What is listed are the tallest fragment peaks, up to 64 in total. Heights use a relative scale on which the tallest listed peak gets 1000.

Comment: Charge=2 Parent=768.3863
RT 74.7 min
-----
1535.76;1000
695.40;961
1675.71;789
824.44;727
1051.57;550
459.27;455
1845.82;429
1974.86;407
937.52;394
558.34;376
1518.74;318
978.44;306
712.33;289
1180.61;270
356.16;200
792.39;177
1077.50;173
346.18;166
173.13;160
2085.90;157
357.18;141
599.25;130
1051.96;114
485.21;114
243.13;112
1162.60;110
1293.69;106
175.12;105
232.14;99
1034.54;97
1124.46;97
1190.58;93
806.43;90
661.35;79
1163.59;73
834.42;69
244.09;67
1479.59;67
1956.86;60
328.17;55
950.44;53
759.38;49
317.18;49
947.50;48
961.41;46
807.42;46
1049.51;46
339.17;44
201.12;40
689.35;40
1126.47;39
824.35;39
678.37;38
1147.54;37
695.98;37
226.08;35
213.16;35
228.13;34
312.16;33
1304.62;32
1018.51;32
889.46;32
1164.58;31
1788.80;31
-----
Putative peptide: [Gln->pyro-Glu]-QMLENLEHVLNGR (prob. 0.99)
Molecular formula: C65H106N20O21S
Monoisotopic mass: 1534.7562 Da
Precursor mass error: +1.2 ppm
Explained intensity: 69%
Protein match: FprA family A-type flavoprotein (FUT82_13570, A0A0B7GWN0)
Order not shown by the fragments: Q1-M2
Ion assignments:
y1	175.12
y2	232.14
y3	346.18
y4	459.27
y5	558.34
y6	695.40
y7	824.44
y8	937.52
y9	1051.57
y10	1180.61
y11	1293.69
b3	356.16
b4	485.21
b5	599.25
b6	712.33
b8	978.44
b9	1077.50
b10	1190.58
b11	1304.62
y6-NH3	678.37
y7-H2O	806.43
y9-NH3	1034.54
y10-H2O	1162.60
y10-NH3	1163.59
b7-NH3	824.35
b8-NH3	961.41
a3	328.17
a8	950.44
a9	1049.51
precursor-H2O²⁺	759.38
precursor	1535.76
VL internal	213.16
EN-H2O internal	226.08
NL internal	228.13
LE internal	243.13
EN internal	244.09
LEN-H2O internal	339.17
LEN internal	357.18

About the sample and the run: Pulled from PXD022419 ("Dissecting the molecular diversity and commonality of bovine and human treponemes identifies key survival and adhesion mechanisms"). The sample: organism: Treponema phagedenis; material: cell pellet. Enzyme: trypsin. MS/MS acquired on Q Exactive.